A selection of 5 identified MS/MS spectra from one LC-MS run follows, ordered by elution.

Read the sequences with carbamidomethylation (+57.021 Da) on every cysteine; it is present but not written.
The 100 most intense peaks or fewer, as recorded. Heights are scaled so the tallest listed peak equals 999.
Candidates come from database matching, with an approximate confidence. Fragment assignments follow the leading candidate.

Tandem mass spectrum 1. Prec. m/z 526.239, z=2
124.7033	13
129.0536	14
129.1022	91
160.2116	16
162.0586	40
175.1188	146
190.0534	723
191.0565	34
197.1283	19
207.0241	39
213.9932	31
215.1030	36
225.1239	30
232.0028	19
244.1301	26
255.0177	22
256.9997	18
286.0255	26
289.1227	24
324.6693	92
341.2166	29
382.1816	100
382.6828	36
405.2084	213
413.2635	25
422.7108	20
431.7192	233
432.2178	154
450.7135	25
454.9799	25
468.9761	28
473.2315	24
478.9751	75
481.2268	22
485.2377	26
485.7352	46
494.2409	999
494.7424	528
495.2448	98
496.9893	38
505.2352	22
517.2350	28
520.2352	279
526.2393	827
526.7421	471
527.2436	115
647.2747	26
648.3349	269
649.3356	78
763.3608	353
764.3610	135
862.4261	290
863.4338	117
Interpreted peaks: [(175.1188, "y(1) +R"), (405.2084, "y(3) +TE"), (520.2352, "y(4) +D"), (648.3349, "y(5) +K"), (324.6693, "y(5)^2+"), (763.3608, "y(6) +D"), (382.1816, "y(6)^2+"), (862.4261, "y(7) +V"), (431.7192, "y(7)^2+"), (190.0534, "b(1) +[Acetyl]-M[Oxidation]"), (289.1227, "b(2) +V"), (647.2747, "b(5) +DKD"), (422.7108, "y(7)-18^2+"), (225.1239, "b(2)-64"), (162.0586, "a(1)"), (494.2409, "p-64^2+"), (517.2350, "p-18^2+"), (526.2393, "p^2+"), (215.1030, "int VD"), (244.1301, "int DK"), (191.0565, "b(1) iso1"), (382.6828, "y(6)^2+ iso1"), (432.2178, "y(7)^2+ iso1"), (494.7424, "p-64^2+ iso1"), (495.2448, "p-64^2+ iso2"), (526.7421, "p^2+ iso1"), (527.2436, "p^2+ iso2"), (649.3356, "y(5) iso1"), (764.3610, "y(6) iso1"), (863.4338, "y(7) iso1")]
Candidates, best first:
  [Acetyl]-M[Oxidation]VDKDTER (0.99)
Stretches of unproven order: T6-E7

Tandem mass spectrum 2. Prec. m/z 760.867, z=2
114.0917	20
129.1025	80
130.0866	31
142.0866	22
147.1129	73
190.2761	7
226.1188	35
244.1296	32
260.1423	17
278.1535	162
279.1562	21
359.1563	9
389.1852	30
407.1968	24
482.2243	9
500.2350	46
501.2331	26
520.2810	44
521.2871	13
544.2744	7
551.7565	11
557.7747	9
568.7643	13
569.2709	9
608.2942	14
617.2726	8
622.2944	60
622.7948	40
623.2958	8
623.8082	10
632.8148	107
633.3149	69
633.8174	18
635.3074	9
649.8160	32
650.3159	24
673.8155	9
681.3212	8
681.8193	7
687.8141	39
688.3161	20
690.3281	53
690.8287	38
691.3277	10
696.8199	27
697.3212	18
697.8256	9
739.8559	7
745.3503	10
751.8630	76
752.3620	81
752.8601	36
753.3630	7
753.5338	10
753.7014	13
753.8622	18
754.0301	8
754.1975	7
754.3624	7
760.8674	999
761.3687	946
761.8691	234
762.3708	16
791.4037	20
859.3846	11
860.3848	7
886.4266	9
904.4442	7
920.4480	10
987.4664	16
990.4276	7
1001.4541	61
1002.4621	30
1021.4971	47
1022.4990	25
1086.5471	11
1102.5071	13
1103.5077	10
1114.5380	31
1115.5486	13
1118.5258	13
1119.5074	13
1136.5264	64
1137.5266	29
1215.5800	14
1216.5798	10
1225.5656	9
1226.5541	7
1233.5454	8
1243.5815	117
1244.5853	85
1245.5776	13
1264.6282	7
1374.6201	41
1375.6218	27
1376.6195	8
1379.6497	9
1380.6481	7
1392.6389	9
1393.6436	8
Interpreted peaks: [(147.1129, "y(1) +K"), (278.1535, "y(2) +M"), (407.1968, "y(3) +E"), (520.2810, "y(4) +I"), (635.3074, "y(5) +D"), (791.4037, "y(6) +R"), (920.4480, "y(7) +E"), (1021.4971, "y(8) +T"), (1136.5264, "y(9) +D"), (568.7643, "y(9)^2+"), (1264.6282, "y(10) +K"), (632.8148, "y(10)^2+"), (1379.6497, "y(11) +D"), (690.3281, "y(11)^2+"), (142.0866, "b(1) +[Acetyl]-V"), (500.2350, "b(4) +DKD"), (886.4266, "b(7) +TER"), (1001.4541, "b(8) +D"), (1114.5380, "b(9) +I"), (557.7747, "b(9)^2+"), (1243.5815, "b(10) +E"), (622.2944, "b(10)^2+"), (1374.6201, "b(11) +M"), (687.8141, "b(11)^2+"), (129.1025, "y(1)-18"), (130.0866, "y(1)-17"), (260.1423, "y(2)-18"), (389.1852, "y(3)-18"), (1118.5258, "y(9)-18"), (1119.5074, "y(9)-17"), (623.8082, "y(10)-18^2+"), (681.3212, "y(11)-18^2+"), (482.2243, "b(4)-18"), (1225.5656, "b(10)-18"), (1226.5541, "b(10)-17"), (114.0917, "a(1)"), (1086.5471, "a(9)"), (1215.5800, "a(10)"), (751.8630, "p-18^2+"), (760.8674, "p^2+"), (244.1296, "int DK"), (359.1563, "int DKD"), (279.1562, "y(2) iso1"), (521.2871, "y(4) iso1"), (569.2709, "y(9)^2+ iso1"), (622.7948, "b(10)^2+ iso1"), (623.2958, "b(10)^2+ iso2"), (633.3149, "y(10)^2+ iso1"), (633.8174, "y(10)^2+ iso2"), (681.8193, "y(11)-18^2+ iso1"), (688.3161, "b(11)^2+ iso1"), (690.8287, "y(11)^2+ iso1"), (691.3277, "y(11)^2+ iso2"), (752.3620, "p-18^2+ iso1"), (752.8601, "p-18^2+ iso2"), (753.3630, "p-18^2+ iso3"), (761.3687, "p^2+ iso1"), (761.8691, "p^2+ iso2"), (762.3708, "p^2+ iso3"), (1002.4621, "b(8) iso1"), (1022.4990, "y(8) iso1"), (1115.5486, "b(9) iso1"), (1137.5266, "y(9) iso1"), (1216.5798, "a(10) iso1"), (1244.5853, "b(10) iso1"), (1375.6218, "b(11) iso1"), (1376.6195, "b(11) iso2"), (1380.6481, "y(11) iso1")]
Candidates, best first:
  [Acetyl]-VDKDTERDIEMK (0.99)
Stretches of unproven order: none

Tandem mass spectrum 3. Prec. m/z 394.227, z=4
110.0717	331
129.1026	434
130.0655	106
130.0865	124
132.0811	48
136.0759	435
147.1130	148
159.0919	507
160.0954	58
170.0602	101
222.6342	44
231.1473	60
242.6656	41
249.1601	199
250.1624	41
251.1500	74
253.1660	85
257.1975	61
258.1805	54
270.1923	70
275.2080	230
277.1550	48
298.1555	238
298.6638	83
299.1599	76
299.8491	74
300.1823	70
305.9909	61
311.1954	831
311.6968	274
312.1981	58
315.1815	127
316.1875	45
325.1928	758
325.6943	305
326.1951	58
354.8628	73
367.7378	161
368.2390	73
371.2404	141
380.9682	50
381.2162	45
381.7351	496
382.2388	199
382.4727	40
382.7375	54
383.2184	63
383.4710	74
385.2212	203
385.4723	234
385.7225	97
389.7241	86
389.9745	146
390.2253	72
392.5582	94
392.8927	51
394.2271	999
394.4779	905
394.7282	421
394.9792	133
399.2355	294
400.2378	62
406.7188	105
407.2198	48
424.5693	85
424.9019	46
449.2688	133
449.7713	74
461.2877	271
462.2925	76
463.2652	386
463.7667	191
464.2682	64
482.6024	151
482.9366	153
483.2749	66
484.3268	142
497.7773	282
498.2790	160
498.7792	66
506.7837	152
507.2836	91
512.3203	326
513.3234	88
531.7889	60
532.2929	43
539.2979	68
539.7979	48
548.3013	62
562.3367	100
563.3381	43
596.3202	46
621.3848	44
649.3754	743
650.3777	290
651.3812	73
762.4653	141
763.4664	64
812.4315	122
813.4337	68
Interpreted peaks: [(147.1130, "y(1) +K"), (275.2080, "y(2) +K"), (461.2877, "y(3) +W"), (231.1473, "y(3)^2+"), (562.3367, "y(4) +T"), (812.4315, "y(6) +YS"), (406.7188, "y(6)^2+"), (531.7889, "y(8)^2+ +HL"), (354.8628, "y(8)^3+"), (392.5582, "y(9)^3+ +L"), (270.1923, "b(2) +LR"), (399.2355, "b(3) +E"), (512.3203, "b(4) +L"), (649.3754, "b(5) +H"), (325.1928, "b(5)^2+"), (762.4653, "b(6) +L"), (381.7351, "b(6)^2+"), (463.2652, "b(7)^2+ +Y"), (506.7837, "b(8)^2+ +S"), (129.1026, "y(1)-18"), (130.0865, "y(1)-17"), (257.1975, "y(2)-18"), (258.1805, "y(2)-17"), (222.6342, "y(3)-17^2+"), (253.1660, "b(2)-17"), (497.7773, "b(8)-18^2+"), (548.3013, "b(9)-18^2+"), (371.2404, "a(3)"), (484.3268, "a(4)"), (621.3848, "a(5)"), (389.7241, "p-18^4+"), (389.9745, "p-17^4+"), (394.2271, "p^4+"), (249.1601, "int LY-28"), (251.1500, "int LH"), (277.1550, "int LY"), (315.1815, "int WK"), (110.0717, "imm H"), (136.0759, "imm Y"), (159.0919, "imm W"), (160.0954, "imm W iso1"), (250.1624, "int LY-28 iso1"), (316.1875, "int WK iso1"), (325.6943, "b(5)^2+ iso1"), (326.1951, "b(5)^2+ iso2"), (382.2388, "b(6)^2+ iso1"), (382.7375, "b(6)^2+ iso2"), (390.2253, "p-17^4+ iso1"), (392.8927, "y(9)^3+ iso1"), (394.4779, "p^4+ iso1"), (394.7282, "p^4+ iso2"), (394.9792, "p^4+ iso3"), (400.2378, "b(3) iso1"), (407.2198, "y(6)^2+ iso1"), (462.2925, "y(3) iso1"), (463.7667, "b(7)^2+ iso1"), (464.2682, "b(7)^2+ iso2"), (498.2790, "b(8)-18^2+ iso1"), (498.7792, "b(8)-18^2+ iso2"), (507.2836, "b(8)^2+ iso1"), (513.3234, "b(4) iso1"), (532.2929, "y(8)^2+ iso1"), (563.3381, "y(4) iso1"), (650.3777, "b(5) iso1"), (651.3812, "b(5) iso2"), (763.4664, "b(6) iso1"), (813.4337, "y(6) iso1")]
Candidates, best first:
  LRELHLYSTWKK (0.99)
Stretches of unproven order: L1-R2

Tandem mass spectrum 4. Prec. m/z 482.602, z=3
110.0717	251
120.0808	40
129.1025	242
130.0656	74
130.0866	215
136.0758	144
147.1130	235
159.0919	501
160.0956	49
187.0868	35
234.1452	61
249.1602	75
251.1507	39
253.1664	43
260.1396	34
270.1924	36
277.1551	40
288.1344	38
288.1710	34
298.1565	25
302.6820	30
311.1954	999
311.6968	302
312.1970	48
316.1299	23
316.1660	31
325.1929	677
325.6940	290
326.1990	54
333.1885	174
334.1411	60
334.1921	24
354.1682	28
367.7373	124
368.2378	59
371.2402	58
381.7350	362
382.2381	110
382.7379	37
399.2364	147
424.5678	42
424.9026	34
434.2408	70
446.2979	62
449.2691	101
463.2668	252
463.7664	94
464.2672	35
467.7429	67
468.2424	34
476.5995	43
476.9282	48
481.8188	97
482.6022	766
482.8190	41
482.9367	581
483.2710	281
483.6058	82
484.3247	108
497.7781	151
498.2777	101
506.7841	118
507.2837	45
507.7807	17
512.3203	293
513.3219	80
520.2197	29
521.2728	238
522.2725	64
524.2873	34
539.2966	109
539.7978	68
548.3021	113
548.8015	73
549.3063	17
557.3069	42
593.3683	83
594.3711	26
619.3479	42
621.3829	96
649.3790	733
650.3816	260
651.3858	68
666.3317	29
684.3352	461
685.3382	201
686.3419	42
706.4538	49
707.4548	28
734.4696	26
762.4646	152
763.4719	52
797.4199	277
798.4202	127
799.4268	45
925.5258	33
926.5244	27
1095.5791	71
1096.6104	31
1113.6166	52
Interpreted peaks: [(147.1130, "y(1) +K"), (333.1885, "y(2) +W"), (434.2408, "y(3) +T"), (521.2728, "y(4) +S"), (684.3352, "y(5) +Y"), (797.4199, "y(6) +L"), (467.7429, "y(7)^2+ +H"), (524.2873, "y(8)^2+ +L"), (270.1924, "b(2) +LR"), (399.2364, "b(3) +E"), (512.3203, "b(4) +L"), (649.3790, "b(5) +H"), (325.1929, "b(5)^2+"), (762.4646, "b(6) +L"), (381.7350, "b(6)^2+"), (925.5258, "b(7) +Y"), (463.2668, "b(7)^2+"), (506.7841, "b(8)^2+ +S"), (1113.6166, "b(9) +T"), (557.3069, "b(9)^2+"), (129.1025, "y(1)-18"), (130.0866, "y(1)-17"), (316.1660, "y(2)-17"), (666.3317, "y(5)-18"), (253.1664, "b(2)-17"), (497.7781, "b(8)-18^2+"), (548.3021, "b(9)-18^2+"), (371.2402, "a(3)"), (484.3247, "a(4)"), (621.3829, "a(5)"), (734.4696, "a(6)"), (476.5995, "p-18^3+"), (476.9282, "p-17^3+"), (482.6022, "p^3+"), (249.1602, "int LY-28"), (251.1507, "int LH"), (260.1396, "int TW-28"), (277.1551, "int LY"), (288.1344, "int TW"), (110.0717, "imm H"), (136.0758, "imm Y"), (159.0919, "imm W"), (160.0956, "imm W iso1"), (325.6940, "b(5)^2+ iso1"), (326.1990, "b(5)^2+ iso2"), (334.1921, "y(2) iso1"), (382.2381, "b(6)^2+ iso1"), (382.7379, "b(6)^2+ iso2"), (463.7664, "b(7)^2+ iso1"), (464.2672, "b(7)^2+ iso2"), (468.2424, "y(7)^2+ iso1"), (482.9367, "p^3+ iso1"), (483.2710, "p^3+ iso2"), (483.6058, "p^3+ iso3"), (498.2777, "b(8)-18^2+ iso1"), (507.2837, "b(8)^2+ iso1"), (507.7807, "b(8)^2+ iso2"), (513.3219, "b(4) iso1"), (522.2725, "y(4) iso1"), (548.8015, "b(9)-18^2+ iso1"), (549.3063, "b(9)-18^2+ iso2"), (650.3816, "b(5) iso1"), (651.3858, "b(5) iso2"), (685.3382, "y(5) iso1"), (686.3419, "y(5) iso2"), (763.4719, "b(6) iso1"), (798.4202, "y(6) iso1"), (799.4268, "y(6) iso2"), (926.5244, "b(7) iso1")]
Candidates, best first:
  LRELHLYSTWK (0.99)
Stretches of unproven order: L1-R2

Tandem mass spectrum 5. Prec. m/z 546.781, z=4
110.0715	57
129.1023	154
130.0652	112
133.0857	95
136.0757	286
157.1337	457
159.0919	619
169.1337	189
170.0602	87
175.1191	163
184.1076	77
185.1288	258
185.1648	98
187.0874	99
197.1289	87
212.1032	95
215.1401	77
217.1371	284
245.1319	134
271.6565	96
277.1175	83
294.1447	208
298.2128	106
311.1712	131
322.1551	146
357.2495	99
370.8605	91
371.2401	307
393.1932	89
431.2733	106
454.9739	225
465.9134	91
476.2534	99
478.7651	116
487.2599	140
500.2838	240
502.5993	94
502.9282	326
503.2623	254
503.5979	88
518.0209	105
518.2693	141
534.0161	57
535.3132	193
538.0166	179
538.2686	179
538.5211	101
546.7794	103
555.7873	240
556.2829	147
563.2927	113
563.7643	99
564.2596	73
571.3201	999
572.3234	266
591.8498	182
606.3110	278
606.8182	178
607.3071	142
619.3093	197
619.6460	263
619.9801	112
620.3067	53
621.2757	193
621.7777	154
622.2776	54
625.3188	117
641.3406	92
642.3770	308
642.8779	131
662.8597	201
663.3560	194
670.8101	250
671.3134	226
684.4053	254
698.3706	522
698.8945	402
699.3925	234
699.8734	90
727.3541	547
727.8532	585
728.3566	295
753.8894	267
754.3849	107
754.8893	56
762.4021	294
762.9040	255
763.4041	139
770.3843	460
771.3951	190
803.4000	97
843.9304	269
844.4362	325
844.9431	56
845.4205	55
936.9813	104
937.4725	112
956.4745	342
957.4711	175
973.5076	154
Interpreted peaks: [(431.2733, "y(3) +QRK"), (803.4000, "y(6) +NEE"), (973.5076, "y(8) +GL"), (487.2599, "y(8)^2+"), (555.7873, "y(9)^2+ +H"), (370.8605, "y(9)^3+"), (606.3110, "y(10)^2+ +T"), (662.8597, "y(11)^2+ +L"), (698.3706, "y(12)^2+ +A"), (465.9134, "y(12)^3+"), (762.4021, "y(13)^2+ +Q"), (843.9304, "y(14)^2+ +Y"), (936.9813, "y(15)^2+ +W"), (518.0209, "y(17)^4+ +PV"), (212.1032, "b(2) +NP"), (311.1712, "b(3) +V"), (129.1023, "y(1)-18"), (271.6565, "y(4)-18^2+"), (956.4745, "y(8)-17"), (753.8894, "y(13)-17^2+"), (294.1447, "b(3)-17"), (184.1076, "a(2)"), (476.2534, "int YQAL"), (110.0715, "imm H"), (136.0757, "imm Y"), (159.0919, "imm W"), (518.2693, "y(17)^4+ iso1"), (606.8182, "y(10)^2+ iso1"), (663.3560, "y(11)^2+ iso1"), (754.3849, "y(13)-17^2+ iso1"), (754.8893, "y(13)-17^2+ iso2"), (762.9040, "y(13)^2+ iso1"), (763.4041, "y(13)^2+ iso2"), (844.4362, "y(14)^2+ iso1"), (844.9431, "y(14)^2+ iso2"), (957.4711, "y(8)-17 iso1")]
Candidates, best first:
  NPVWYQALTHGLNEEQRK with an M+1 precursor (0.90)
Protein: Importin-7 (IPO7, O95373) | Stretches of unproven order: G11-L12, N13-E15, Q16-K18

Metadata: Organism: Homo sapiens. Proteins were cut into peptides with trypsin. Precursor fragmentation: HCD.